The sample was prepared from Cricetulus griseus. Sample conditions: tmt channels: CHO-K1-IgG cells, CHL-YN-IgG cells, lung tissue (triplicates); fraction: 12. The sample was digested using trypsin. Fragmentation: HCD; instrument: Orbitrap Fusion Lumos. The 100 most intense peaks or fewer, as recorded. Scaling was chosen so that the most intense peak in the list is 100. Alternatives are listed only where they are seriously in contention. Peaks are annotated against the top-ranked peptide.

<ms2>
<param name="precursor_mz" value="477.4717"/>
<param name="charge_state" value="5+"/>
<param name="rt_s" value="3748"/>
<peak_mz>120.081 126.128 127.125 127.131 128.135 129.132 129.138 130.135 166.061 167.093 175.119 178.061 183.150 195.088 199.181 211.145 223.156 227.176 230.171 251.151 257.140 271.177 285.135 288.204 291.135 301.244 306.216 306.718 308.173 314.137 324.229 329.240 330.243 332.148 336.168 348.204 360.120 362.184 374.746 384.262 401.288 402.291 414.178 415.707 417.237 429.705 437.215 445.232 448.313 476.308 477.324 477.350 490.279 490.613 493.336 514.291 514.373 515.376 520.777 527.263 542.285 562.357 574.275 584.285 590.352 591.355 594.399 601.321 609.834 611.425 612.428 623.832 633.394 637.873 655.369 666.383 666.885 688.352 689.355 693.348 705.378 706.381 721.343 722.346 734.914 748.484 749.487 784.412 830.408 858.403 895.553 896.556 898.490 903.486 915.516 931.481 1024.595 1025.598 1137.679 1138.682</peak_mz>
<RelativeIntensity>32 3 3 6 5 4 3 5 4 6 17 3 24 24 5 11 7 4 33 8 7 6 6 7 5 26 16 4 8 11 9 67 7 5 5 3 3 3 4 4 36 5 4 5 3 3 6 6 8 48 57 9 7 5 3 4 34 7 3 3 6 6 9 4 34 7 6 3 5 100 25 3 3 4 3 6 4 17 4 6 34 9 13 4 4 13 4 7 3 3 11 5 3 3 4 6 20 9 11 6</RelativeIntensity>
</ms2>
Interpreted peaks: 120.081 -> imm F | 126.128 -> reporter ion | 127.125 -> reporter ion | 127.131 -> reporter ion | 128.135 -> reporter ion | 129.132 -> reporter ion | 129.138 -> reporter ion | 130.135 -> reporter ion | 167.093 -> internal HG-CO | 175.119 -> y1 | 183.150 -> internal PI-CO | 195.088 -> internal HG | 199.181 -> internal LL-CO | 211.145 -> internal PI | 223.156 -> internal IH-CO | 227.176 -> internal LL | 230.171 -> whole tag | 251.151 -> internal IH | 257.140 -> internal FH-CO | 271.177 -> y2-NH3 | 285.135 -> internal FH | 288.204 -> y2 | 301.244 -> a1 | 306.216 -> y5 2+ | 306.718 -> y5 2+ isotope | 308.173 -> internal IHG | 324.229 -> internal PLL | 329.240 -> b1 | 330.243 -> b1 isotope | 332.148 -> internal HGH | 348.204 -> internal PIH | 374.746 -> y6 2+ | 384.262 -> y3-NH3 | 401.288 -> y3 | 402.291 -> y3 isotope | 414.178 -> internal EFH | 437.215 -> internal GHIE | 445.232 -> internal IHGH | 448.313 -> a2 | 490.279 -> y12 3+ | 490.613 -> y12 3+ isotope | 514.373 -> y4 | 515.376 -> y4 isotope | 527.263 -> internal HIEF | 542.285 -> internal PIHGH | 562.357 -> a3 | 590.352 -> b3 | 591.355 -> b3 isotope | 594.399 -> y5-NH3 | 611.425 -> y5 | 612.428 -> y5 isotope | 623.832 -> b9 2+ | 637.873 -> y10 2+ | 655.369 -> internal PIHGHI | 666.383 -> y11 2+ | 666.885 -> y11 2+ isotope | 688.352 -> b4-NH3 | 689.355 -> b4-NH3 isotope | 705.378 -> b4 | 706.381 -> b4 isotope | 734.914 -> y12 2+ | 748.484 -> y6 | 749.487 -> y6 isotope | 895.553 -> y7 | 896.556 -> y7 isotope | 898.490 -> b6-NH3 | 915.516 -> b6 | 1024.595 -> y8 | 1025.598 -> y8 isotope | 1137.679 -> y9 | 1138.682 -> y9 isotope
Candidate sequences:
  [TMT6plex]-VFNDPIHGHIEFHPLLIR, probability 0.99
Formula: C110[13C]4H172N29[15N]O26 | Matched intensity: 78% | Bonds covered: 15 of 17 | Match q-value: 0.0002